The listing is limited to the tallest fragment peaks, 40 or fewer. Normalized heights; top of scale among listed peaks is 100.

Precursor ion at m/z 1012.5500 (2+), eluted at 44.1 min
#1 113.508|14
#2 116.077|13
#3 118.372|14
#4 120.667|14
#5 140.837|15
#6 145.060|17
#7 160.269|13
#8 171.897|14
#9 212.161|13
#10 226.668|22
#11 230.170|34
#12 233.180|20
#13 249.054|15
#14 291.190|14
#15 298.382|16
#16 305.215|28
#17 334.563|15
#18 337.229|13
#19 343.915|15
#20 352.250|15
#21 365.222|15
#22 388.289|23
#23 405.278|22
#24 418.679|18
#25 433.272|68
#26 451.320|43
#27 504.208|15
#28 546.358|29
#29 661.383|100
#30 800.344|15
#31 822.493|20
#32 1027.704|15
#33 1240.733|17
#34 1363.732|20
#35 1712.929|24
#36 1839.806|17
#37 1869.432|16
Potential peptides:
- (tmtpro)-QIDPEVTDEEIK(tmtpro), probability 0.75
Fragment annotation:
- 305.215: cleaved tag
- 405.278: a1
- 433.272: b1
- 451.320: y1
- 546.358: b2
- 661.383: b3
- 822.493: y4
- 1363.732: y9

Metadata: The specimen is from Homo sapiens. The sample: strain: LNCaP; material: nuclear lysate. Digestion protease: trypsin. Tandem mass spectra were obtained on Orbitrap Exploris 480 by means of HCD fragmentation.